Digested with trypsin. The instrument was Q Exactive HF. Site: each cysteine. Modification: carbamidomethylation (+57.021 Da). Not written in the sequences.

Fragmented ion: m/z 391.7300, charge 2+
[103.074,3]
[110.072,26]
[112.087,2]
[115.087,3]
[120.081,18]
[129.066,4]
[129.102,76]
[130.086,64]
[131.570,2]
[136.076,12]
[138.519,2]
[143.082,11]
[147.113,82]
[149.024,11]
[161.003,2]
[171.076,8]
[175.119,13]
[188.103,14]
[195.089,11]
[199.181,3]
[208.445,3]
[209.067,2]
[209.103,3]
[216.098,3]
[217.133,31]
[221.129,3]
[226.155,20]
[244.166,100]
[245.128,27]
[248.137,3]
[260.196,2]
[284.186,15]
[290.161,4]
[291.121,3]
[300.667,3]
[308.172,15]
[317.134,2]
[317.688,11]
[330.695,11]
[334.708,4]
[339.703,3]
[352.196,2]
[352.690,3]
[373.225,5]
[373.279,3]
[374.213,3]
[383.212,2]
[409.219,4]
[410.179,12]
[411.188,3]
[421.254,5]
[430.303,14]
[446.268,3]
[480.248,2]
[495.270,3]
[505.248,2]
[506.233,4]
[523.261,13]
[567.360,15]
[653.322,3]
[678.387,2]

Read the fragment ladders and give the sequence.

With a charge of 2+, the precursor at m/z 391.7300 amounts to 781.445 Da as a neutral molecule.

Beginning at water plus a proton (19.018), read the y ions from the C-terminus:
y1 147.113: +128.095 = K
y2 260.196: +113.083 = L/I
y3 373.279: +113.083 = L/I
y4 430.303: +57.024 = G
y5 567.360: +137.057 = H
Subtracting the last y ion from MH+: 215.09 = a gap, perhaps N + T, or Q + S

The b series is read from the N-terminus and starts from a proton (1.007):
b2 216.098: +215.091 = a gap, perhaps N + T, or Q + S
b4 410.179: +194.081 = a gap, perhaps G + H
b5 523.261: +113.082 = L/I
Last b ion to MH+ minus water: 241.18 = a gap, perhaps K + L/I

That gives [215.091]HGLLK; these steps do not settle the rest. I and L are not distinguished.

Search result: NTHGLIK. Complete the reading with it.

215.091 Da is NT, whose residues add up to 215.091.
Whole peptide: calculated 781.445 Da, measured 781.445.

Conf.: 99%
Peak labels:
imm(H) 110.07
y1-H2O 129.10
y1-NH3 130.09
y1 147.11
a2 188.10
b2 216.10
y2 260.20
y5^2 284.19
internal HGL 308.17
y6^2 334.71
y3 373.28
prec-NH3^2 383.21
internal THGL 409.22
b4 410.18
internal HGLI 421.25
y4 430.30
a5 495.27
b5-H2O 505.25
b5-NH3 506.23
b5 523.26
y5 567.36